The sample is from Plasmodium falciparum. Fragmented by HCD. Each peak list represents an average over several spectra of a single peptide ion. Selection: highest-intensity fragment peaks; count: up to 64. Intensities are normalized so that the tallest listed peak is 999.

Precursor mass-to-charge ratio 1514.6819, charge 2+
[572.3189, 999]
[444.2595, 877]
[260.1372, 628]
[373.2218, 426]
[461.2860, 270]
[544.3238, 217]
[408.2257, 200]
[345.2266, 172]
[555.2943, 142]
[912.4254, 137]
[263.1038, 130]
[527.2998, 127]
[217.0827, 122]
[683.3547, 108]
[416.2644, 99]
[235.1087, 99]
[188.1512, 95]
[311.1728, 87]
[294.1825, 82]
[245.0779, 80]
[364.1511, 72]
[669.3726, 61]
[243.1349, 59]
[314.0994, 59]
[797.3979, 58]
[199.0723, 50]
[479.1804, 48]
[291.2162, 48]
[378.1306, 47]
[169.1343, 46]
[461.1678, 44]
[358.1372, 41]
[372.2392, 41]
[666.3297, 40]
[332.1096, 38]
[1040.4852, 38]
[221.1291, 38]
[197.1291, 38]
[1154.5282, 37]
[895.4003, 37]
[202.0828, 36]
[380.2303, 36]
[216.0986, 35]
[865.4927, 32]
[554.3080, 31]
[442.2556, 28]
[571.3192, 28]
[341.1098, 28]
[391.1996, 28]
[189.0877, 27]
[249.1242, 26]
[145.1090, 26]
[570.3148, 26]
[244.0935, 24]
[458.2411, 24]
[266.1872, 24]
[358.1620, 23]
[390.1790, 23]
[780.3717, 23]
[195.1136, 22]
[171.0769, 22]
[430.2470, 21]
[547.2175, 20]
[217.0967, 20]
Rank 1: [iTRAQ4plex]-DIAQPPVNFQNDQNSNTFDFDTDEL
Probability correct: 90%
Modified residues: an iTRAQ 4-plex tag on the N-terminus
Assigned peaks:
145.1090 → tag ion
169.1343 → PV-CO internal
189.0877 → DT-CO internal
195.1136 → PP internal
197.1291 → PV internal
199.0723 → DT-H2O internal
202.0828 → NS internal
216.0986 → NT internal
217.0827 → DT internal
221.1291 → TF-CO internal
235.1087 → FD-CO internal
243.1349 → y2-H2O
244.0935 → DQ internal
245.0779 → DE internal
249.1242 → TF internal
260.1372 → b1
263.1038 → FD internal
294.1825 → PPV internal
311.1728 → PVN internal
314.0994 → DTD-H2O internal
332.1096 → DTD internal
345.2266 → a2
358.1372 → QND internal
358.1620 → y3-H2O
364.1511 → TFD internal
373.2218 → b2
378.1306 → DFD internal
390.1790 → NFQ internal
408.2257 → PPVN internal
416.2644 → a3
444.2595 → b3
458.2411 → PVNF internal
479.1804 → DFDT internal
544.3238 → a4
554.3080 → b4-H2O
555.2943 → b4-NH3
572.3189 → b4
669.3726 → b5
683.3547 → PPVNFQ internal
865.4927 → b7